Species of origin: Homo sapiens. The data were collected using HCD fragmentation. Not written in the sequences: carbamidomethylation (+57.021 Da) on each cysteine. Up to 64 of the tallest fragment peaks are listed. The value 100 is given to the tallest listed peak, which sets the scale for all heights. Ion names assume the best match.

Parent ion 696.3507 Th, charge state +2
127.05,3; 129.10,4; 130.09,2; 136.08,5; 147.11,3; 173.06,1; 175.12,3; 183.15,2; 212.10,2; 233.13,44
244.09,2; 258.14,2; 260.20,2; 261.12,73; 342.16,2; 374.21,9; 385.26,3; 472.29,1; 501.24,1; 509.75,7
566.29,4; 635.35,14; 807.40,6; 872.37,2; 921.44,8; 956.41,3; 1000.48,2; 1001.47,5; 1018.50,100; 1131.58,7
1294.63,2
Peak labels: imm(Y) at 136.08, int GD at 173.06, y1 at 175.12, int PN at 212.10, a2 at 233.13, b2 at 261.12, b3 at 374.21, y3 at 385.26, y4 at 472.29, y9-NH3++ at 501.24, y9++ at 509.75, y10++ at 566.29, y5 at 635.35, y7 at 807.40, y8 at 921.44, y9-H2O at 1000.48, y9-NH3 at 1001.47, y9 at 1018.50, y10 at 1131.58, y11 at 1294.63
Candidate: PYIPNGDYSPLR, probability 0.99
Mods: none
Explained intensity: 92%
Source protein: Complement factor H (CFH, P08603)
Species: Homo sapiens
Stretches of unproven order: G6-D7, P10-L11